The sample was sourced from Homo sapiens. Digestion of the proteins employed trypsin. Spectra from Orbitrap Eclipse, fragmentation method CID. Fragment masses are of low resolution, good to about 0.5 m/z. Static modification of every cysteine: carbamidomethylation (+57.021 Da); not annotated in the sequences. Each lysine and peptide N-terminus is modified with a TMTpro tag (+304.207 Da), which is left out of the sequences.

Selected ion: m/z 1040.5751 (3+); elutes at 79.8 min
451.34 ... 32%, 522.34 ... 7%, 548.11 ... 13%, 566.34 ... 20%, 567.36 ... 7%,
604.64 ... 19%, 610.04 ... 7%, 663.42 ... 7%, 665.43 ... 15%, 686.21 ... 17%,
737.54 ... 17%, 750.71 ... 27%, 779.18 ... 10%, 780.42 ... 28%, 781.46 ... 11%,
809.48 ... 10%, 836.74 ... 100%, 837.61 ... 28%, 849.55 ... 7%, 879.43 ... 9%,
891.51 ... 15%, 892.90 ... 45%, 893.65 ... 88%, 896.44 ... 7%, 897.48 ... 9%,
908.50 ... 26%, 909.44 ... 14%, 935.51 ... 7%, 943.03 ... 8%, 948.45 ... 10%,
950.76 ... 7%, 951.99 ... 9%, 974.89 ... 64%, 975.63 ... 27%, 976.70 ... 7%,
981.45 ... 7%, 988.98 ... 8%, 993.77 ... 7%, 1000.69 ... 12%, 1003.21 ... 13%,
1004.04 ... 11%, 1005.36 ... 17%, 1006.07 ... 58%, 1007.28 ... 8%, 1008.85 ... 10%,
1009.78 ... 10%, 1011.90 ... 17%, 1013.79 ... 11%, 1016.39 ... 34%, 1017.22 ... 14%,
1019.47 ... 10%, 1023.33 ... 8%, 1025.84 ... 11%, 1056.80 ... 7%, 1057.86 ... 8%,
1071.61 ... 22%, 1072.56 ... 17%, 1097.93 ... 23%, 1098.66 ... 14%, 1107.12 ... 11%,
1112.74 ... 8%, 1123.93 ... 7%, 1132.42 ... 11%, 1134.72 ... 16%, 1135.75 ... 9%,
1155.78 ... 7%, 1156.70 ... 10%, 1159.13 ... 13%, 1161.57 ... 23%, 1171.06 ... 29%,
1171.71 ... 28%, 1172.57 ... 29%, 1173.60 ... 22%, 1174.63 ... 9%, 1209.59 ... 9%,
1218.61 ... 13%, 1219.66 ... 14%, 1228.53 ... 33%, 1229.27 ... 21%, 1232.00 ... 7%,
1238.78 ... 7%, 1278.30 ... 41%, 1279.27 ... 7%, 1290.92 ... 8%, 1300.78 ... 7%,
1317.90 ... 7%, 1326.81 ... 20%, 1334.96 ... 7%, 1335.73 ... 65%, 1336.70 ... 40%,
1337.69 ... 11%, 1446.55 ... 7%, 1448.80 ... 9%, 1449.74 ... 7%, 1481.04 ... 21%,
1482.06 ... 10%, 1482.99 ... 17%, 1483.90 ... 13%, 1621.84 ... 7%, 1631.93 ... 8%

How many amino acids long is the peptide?
Residue count: 18.

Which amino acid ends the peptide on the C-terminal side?
Lysine (K)

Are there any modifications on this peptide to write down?
No, there is none to report.

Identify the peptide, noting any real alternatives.
  KPFIIYEGDIYTYQDVDK (99%)

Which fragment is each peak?
y1 451.34
y2 566.34
y3 665.43
y4 780.42
y5 908.50
y6 1071.61
y7 1172.57
y8 1335.73
y9 1448.80
y14^2+ 1013.79
b1 737.54
b4^2+ 548.11
b5^2+ 604.64
b6^2+ 686.21
b7^2+ 750.71
b8^2+ 779.18
b9^2+ 836.74
b10^2+ 892.90
b11^2+ 974.89
b15^2+ 1228.53
y5-NH3 891.51
y2 isotope 567.36
y4 isotope 781.46
y5 isotope 909.44
y6 isotope 1072.56
y7 isotope 1173.60
y8 isotope 1336.70
y9 isotope 1449.74

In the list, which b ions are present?
b1, b4, b5, b6, b7, b8, b9, b10, b11 and b15.

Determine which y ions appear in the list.
y1, y2, y3, y4, y5, y6, y7, y8, y9 and y14.